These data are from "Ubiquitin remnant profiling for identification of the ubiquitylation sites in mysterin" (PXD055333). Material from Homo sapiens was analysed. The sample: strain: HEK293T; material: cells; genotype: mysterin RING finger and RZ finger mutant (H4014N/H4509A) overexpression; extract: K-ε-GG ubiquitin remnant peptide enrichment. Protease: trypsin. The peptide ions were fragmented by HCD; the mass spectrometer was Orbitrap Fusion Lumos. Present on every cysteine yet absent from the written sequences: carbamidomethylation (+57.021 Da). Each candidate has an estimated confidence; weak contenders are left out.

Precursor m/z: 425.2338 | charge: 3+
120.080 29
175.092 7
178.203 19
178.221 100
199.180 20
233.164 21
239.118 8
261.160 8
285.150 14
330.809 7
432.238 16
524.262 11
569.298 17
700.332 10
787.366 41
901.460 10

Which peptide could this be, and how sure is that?
LLFLSMHWAR (very strong)

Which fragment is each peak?
imm. F	120.080
a2	199.180
int LF-28	233.164
int LF	261.160
y4^2	285.150
y3	432.238
y8^2	524.262
y4	569.298
y5	700.332
y6	787.366

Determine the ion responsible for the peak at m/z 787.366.
The peak at m/z 787.366 comes from y6, that is, the last 6 residues (SMHWAR), charge 1+.

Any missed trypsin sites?
None were missed.